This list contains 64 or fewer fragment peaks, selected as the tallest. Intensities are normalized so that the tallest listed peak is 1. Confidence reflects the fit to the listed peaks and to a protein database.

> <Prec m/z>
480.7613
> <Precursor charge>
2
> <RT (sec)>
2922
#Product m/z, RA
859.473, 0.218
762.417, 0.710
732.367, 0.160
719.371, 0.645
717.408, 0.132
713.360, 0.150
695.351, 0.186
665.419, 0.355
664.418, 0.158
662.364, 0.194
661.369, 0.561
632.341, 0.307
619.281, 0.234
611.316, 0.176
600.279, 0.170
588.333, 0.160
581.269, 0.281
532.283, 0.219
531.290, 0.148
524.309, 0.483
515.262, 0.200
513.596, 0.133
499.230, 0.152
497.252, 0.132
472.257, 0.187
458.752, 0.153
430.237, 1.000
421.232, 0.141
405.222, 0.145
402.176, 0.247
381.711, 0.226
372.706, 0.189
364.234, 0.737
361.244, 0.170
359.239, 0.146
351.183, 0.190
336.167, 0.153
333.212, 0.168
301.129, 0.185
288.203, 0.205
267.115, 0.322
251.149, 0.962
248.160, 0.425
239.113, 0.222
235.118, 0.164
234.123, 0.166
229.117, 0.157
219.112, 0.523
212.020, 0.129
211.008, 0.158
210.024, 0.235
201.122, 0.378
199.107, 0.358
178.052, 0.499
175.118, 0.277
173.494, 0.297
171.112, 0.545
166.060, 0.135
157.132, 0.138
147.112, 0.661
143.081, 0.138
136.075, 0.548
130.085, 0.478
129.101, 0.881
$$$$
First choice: IGASWGELK
Match confidence: 99%
Precursor error: +0.4 ppm
Intensity explained: 22%
Bonds covered: 5 of 8
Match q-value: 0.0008
Observed mass: 959.508 Da
Residues whose order the peaks leave open: I1-G2, G6-L8
Ions assigned: 129.101 y1-H2O, 130.085 y1-NH3, 147.112 y1, 171.112 b2, 351.183 y6-H2O²⁺, 472.257 parent-NH3²⁺, 497.252 b5-H2O, 515.262 b5, 632.341 y5, 719.371 y6

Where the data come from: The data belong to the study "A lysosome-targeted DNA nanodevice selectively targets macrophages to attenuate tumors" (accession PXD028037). Sampled organism(s): Mus musculus. Cleavage enzyme: trypsin. Note that the data were acquired on Orbitrap Fusion Lumos with HCD fragmentation.